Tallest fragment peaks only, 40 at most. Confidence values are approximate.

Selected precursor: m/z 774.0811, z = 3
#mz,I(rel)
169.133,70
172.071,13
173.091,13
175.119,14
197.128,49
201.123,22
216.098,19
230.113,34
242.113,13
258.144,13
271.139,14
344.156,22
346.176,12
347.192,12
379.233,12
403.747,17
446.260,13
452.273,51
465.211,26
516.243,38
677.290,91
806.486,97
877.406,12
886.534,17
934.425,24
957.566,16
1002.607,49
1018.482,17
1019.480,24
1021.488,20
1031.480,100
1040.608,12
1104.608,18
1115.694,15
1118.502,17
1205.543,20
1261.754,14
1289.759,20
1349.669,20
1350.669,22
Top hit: LATRPPVAPVLSSPGSLPDC(cam)GTK (prob. 90%)
Modified residues: carbamidomethylation on C20
Theoretical neutral mass: 2319.2257 Da
Error: -1.8 ppm
Matched intensity: 70%
Cleavages seen: 10 of 22
Protein: Ring finger protein 31 (RNF31, A0A671YEL0)
Protein's organism: Sparus aurata
Observed mass: 2319.221 Da
Order not fixed by the main ion series: L1-A8, S16-L17, P18-D19, C20-K23
Interpreted peaks:
169.13 → internal PV-CO
173.09 → internal AT
197.13 → internal PV
201.12 → internal LS
242.11 → internal SPG
258.14 → internal GSL
403.75 → b8++
452.27 → b9++
465.21 → y4
516.24 → y10++
677.29 → y6
806.49 → b8
877.41 → y8
934.43 → y9
1002.61 → b10
1031.48 → y10
1115.69 → b11
1118.50 → y11
1205.54 → y12
1261.75 → a13
1289.76 → b13

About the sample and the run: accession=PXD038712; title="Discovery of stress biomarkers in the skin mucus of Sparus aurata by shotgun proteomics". The sample is from Sparus aurata. Experimental condition: material: skin mucus; treatment: hypoxia. Digestion protease: trypsin. Instrument used: Q Exactive.